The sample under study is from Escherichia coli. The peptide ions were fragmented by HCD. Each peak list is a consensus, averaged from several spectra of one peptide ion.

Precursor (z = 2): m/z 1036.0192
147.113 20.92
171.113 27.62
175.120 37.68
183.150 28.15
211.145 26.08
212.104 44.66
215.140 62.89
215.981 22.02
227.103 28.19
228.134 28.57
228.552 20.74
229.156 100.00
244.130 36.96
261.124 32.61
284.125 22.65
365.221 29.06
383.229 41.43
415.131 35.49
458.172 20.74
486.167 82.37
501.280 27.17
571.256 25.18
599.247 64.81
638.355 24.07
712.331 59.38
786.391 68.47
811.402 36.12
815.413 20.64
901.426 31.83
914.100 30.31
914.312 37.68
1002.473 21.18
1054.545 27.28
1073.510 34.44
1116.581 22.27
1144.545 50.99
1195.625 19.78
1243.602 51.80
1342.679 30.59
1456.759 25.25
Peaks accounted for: 175.120 -> y(1) +R; 501.280 -> y(4) +PQT; 786.391 -> y(7) +GPM; 901.426 -> y(8) +D; 1002.473 -> y(9) +T; 1073.510 -> y(10) +A; 1144.545 -> y(11) +A; 1243.602 -> y(12) +V; 1342.679 -> b(14); 415.131 -> b(4)-NH3; 486.167 -> b(5)-NH3; 599.247 -> b(6)-NH3; 712.331 -> b(7)-NH3; 811.402 -> b(8)-NH3; 171.113 -> internal-VA; 244.130 -> internal-AAT
Interpretation: QMDGAILVVAATDGPMPQTR (strong, 90%)
Mods: none
Calculated mass: 2070.0238 Da
Backbone bonds with an ion: 9 of 19